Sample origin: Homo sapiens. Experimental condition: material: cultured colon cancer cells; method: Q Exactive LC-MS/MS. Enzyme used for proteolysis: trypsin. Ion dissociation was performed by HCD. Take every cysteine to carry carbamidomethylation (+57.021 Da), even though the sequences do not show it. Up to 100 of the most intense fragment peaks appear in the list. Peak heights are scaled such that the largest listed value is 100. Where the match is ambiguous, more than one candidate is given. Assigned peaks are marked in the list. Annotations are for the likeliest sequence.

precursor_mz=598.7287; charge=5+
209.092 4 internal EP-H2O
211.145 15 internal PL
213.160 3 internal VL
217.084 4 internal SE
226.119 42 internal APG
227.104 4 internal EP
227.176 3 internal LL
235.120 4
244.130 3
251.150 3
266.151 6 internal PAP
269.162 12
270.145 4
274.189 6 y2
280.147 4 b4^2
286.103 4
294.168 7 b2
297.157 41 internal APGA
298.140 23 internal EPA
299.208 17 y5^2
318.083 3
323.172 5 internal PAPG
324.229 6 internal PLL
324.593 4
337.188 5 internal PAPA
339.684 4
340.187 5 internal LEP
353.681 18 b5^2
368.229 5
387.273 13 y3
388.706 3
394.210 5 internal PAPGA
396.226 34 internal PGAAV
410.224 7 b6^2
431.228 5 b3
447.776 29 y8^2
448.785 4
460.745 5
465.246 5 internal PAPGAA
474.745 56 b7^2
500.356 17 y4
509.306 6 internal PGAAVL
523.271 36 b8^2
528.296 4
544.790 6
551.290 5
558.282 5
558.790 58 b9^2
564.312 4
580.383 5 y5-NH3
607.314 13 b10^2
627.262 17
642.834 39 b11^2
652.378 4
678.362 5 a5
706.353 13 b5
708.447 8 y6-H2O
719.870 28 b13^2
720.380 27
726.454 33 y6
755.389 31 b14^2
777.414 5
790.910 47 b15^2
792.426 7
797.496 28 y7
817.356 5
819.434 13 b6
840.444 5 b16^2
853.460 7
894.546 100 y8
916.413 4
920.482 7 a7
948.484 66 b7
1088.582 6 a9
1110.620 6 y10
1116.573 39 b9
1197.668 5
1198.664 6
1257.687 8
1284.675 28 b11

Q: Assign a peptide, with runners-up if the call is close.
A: RHHQFLEPAPAPGAAVLSSEPAEPLLVR
Match confidence: near certain, 99%
Other candidates: none close

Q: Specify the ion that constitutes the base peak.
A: The ion y8 gives the peak at m/z 894.546; it corresponds to the last 8 residues (PAEPLLVR), charge 1+.